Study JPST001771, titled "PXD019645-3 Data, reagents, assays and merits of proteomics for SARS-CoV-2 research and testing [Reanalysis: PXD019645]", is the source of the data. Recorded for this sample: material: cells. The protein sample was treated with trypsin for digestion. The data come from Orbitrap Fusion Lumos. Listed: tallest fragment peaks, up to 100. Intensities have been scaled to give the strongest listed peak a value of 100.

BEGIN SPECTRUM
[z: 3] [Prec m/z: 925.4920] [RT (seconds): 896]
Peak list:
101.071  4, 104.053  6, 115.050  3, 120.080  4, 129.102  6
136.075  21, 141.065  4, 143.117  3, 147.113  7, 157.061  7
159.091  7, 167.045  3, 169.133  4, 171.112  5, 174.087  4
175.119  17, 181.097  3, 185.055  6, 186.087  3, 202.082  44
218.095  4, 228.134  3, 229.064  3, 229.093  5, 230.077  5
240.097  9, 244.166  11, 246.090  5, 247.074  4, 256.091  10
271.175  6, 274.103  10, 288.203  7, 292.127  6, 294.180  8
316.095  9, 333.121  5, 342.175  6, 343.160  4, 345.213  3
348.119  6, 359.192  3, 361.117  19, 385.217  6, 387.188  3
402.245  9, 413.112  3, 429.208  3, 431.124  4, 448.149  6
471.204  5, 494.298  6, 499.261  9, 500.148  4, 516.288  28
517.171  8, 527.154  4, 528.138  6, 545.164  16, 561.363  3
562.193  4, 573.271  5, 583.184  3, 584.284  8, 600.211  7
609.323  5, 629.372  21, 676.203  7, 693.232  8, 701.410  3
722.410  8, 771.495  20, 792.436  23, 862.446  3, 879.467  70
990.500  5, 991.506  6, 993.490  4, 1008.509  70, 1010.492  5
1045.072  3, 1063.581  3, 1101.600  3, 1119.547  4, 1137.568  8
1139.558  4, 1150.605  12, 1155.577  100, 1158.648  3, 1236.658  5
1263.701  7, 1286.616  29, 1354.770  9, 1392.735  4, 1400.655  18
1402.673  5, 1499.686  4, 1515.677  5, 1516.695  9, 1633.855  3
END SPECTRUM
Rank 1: GTDLWLGVDALGLNIYEKDDKLTPK, 90%
Modified residues: none
Formula: C126H200N30O40
Explained intensity: 12%
Bond coverage: 10 of 24
Neutral mass: 2773.454 Da
Stretches of unproven order: G1-D3, G7-L11, G12-I15, Y16-D19, D20-L22
Peak labels:
m/z 129.102: y1-H2O
m/z 136.075: Y immonium
m/z 141.065: b2-H2O
m/z 147.113: y1
m/z 159.091: W immonium
m/z 244.166: y2
m/z 256.091: b3-H2O
m/z 274.103: b3
m/z 345.213: y3
m/z 359.192: a4
m/z 387.188: b4
m/z 573.271: b5
m/z 701.410: y6
m/z 1010.492: b10-H2O
m/z 1045.072: y19^2
m/z 1101.600: y20^2
m/z 1236.658: y10
m/z 1633.855: y14